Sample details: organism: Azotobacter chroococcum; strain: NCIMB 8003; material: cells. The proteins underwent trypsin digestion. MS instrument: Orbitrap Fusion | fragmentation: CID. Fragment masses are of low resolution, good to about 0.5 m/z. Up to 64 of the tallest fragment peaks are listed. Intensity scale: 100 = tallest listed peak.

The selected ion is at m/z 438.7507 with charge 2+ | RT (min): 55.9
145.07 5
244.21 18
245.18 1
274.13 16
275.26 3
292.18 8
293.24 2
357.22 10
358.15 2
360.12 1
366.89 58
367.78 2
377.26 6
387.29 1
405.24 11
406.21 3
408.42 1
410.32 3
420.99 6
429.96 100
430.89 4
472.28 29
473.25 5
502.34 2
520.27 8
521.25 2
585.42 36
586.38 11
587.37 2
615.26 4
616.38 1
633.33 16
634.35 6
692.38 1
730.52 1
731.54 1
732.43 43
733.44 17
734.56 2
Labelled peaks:
244.21  y2 +PK
357.22  y3 +L
472.28  y4 +D
585.42  y5 +L
732.43  y6 +F
366.89  y6^2
410.32  y7^2 +S
145.07  b2 +GS
292.18  b3 +F
405.24  b4 +L
520.27  b5 +D
633.33  b6 +L
274.13  b3-18
502.34  b5-18
615.26  b6-18
377.26  a4
429.96  precursor-18^2
358.15  y3 isotope
406.21  b4 isotope
473.25  y4 isotope
521.25  b5 isotope
586.38  y5 isotope
616.38  b6-18 isotope
634.35  b6 isotope
733.44  y6 isotope
Suggested sequence: GSFLDLPK
Certainty: 0.99
Chemical formula: C41H65N9O12; Monoisotopic mass: 875.4753 Da; Precursor neutral mass: 875.487 Da